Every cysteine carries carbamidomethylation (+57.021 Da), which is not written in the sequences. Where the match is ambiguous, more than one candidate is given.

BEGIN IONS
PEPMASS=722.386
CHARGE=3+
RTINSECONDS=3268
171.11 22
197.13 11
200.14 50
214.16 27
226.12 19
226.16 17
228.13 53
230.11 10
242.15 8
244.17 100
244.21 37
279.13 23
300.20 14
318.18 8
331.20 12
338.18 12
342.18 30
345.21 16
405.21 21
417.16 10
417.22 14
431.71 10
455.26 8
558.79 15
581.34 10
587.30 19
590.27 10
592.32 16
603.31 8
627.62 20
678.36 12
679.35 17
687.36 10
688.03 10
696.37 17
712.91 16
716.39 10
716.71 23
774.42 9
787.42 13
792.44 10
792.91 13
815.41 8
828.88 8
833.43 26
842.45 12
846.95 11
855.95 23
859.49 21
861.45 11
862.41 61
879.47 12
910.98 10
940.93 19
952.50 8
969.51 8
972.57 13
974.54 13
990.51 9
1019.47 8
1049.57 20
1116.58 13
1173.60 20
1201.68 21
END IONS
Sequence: NLNLHSISLGPSVHDVHTPK (99%)
Modified residues: none | Formula: C95H153N29O29 | Explained intensity: 62% | Bonds covered: 15 of 19
Peak annotations: 171.11: int(LG) | 200.14: a2+ | 226.16: y2-H2O+ | 228.13: b2+ | 244.17: y2+ | 338.18: int(LHS) | 342.18: b3+ | 345.21: y3+ | 417.22: y7++ | 455.26: b4+ | 558.79: y10++ | 581.34: y5+ | 587.30: y11++ | 592.32: b5+ | 678.36: y6-H2O+ | 679.35: b6+ | 687.36: y13++ | 696.37: y6+ | 716.39: precursor-H2O+++ | 716.71: precursor-NH3+++ | 774.42: b7-H2O+ | 787.42: y15++ | 792.44: b7+ | 792.91: b15++ | 815.41: y7-H2O+ | 833.43: y7+ | 842.45: b16++ | 846.95: y16-H2O++ | 855.95: y16++ | 861.45: b8-H2O+ | 879.47: b8+ | 910.98: b17++ | 952.50: b18-H2O++ | 969.51: y18++ | 974.54: b9-H2O+ | 1049.57: b10+ | 1116.58: y10+ | 1173.60: y11+

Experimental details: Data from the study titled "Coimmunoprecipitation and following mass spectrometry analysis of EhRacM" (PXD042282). The biological source of the sample is Entamoeba histolytica HM-1:IMSS. The sample: strain: HM-1:IMSS; material: trophozoites; genotype: empty vector (pEhEx-HA mock); treatment: DSP crosslinking; medium: BIS medium; extract: anti-HA co-immunoprecipitation eluate. The digestion used trypsin. The instrument used was Orbitrap Fusion Lumos.